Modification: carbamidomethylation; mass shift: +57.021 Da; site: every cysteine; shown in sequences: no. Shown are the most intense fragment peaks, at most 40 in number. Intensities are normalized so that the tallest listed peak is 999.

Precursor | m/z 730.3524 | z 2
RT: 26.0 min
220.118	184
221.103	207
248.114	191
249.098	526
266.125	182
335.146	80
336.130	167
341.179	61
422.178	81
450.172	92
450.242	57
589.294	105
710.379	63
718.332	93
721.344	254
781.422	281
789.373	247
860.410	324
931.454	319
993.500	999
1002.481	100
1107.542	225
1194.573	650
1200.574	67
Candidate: QHSNPDASTIYAR
Confidence in the match: 90%
Modifications: none
Theoretical neutral mass: 1458.6852 Da
Error: +3.5 ppm
Explained intensity: 67%
Neutral mass: 1458.690 Da
Assigned peaks:
y6: 710.379
y7 +A: 781.422
y9 +PD: 993.500
y10 +N: 1107.542
y11 +S: 1194.573
b2 +QH: 266.125
b2-H2O: 248.114
b2-NH3: 249.098
b3-H2O: 335.146
b3-NH3: 336.130
b4-NH3: 450.172
parent-H2O(2+): 721.344

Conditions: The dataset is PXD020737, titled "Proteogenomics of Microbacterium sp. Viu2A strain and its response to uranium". The sample is from Microbacterium sp. Conditions of this sample: strain: Viu2A. Proteins were proteolysed with trypsin. Note that the instrument was Q Exactive HF.